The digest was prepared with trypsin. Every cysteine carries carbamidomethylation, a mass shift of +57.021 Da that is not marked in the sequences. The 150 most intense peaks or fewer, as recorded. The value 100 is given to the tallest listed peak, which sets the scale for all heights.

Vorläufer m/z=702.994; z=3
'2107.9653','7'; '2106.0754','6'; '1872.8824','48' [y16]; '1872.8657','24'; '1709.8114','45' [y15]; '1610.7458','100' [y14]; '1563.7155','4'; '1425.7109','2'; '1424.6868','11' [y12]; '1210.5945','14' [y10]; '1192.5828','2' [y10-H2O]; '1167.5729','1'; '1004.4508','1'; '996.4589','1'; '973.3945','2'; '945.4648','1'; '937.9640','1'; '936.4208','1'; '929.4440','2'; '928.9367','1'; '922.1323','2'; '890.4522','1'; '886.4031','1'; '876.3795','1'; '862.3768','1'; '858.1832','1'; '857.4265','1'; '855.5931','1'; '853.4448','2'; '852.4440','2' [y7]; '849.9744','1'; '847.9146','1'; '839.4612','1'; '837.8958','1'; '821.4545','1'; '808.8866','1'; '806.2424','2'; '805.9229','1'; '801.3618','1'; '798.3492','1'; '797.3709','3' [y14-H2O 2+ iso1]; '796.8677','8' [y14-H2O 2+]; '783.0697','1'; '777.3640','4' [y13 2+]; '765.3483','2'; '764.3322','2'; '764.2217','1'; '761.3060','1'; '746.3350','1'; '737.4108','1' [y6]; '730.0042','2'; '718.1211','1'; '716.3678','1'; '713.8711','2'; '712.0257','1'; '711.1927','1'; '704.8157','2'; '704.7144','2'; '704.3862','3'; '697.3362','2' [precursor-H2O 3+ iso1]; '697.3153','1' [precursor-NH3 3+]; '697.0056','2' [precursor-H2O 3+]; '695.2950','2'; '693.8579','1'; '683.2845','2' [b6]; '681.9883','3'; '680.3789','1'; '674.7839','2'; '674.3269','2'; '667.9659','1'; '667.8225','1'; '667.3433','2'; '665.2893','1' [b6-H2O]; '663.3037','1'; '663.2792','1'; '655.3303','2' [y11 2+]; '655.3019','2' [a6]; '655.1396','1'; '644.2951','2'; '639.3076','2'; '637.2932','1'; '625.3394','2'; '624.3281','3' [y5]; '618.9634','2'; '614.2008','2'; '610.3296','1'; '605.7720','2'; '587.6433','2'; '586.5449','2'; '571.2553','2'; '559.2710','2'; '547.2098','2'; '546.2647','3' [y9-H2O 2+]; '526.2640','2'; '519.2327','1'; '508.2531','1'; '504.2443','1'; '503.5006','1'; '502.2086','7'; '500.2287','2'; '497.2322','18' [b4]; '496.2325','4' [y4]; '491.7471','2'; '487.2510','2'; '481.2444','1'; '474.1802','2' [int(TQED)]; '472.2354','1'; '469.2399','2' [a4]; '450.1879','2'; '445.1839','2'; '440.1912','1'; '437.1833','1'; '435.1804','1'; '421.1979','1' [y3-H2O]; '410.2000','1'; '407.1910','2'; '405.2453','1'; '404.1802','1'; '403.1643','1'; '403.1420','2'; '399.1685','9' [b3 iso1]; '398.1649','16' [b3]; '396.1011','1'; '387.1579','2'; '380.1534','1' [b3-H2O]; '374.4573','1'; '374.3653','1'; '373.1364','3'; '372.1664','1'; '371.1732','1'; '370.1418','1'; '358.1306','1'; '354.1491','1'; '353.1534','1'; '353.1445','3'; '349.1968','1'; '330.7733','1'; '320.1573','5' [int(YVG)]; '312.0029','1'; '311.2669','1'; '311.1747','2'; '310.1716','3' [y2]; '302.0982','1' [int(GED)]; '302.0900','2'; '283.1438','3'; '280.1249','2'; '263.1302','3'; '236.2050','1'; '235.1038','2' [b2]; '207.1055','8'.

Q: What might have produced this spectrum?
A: SFYVGEDVTQEDIKGEYK (secure)

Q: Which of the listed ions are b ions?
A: b2, b3, b4 and b6.

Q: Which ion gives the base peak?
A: The ion observed at m/z 1610.7458 is y14. It represents the last 14 residues (GEDVTQEDIKGEYK), charge 1+.

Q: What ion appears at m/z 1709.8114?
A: The identity of the m/z 1709.8114 peak is y15: the last 15 residues (VGEDVTQEDIKGEYK), charge 1+.

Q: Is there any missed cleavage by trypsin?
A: 1, on the C-terminal side of K14.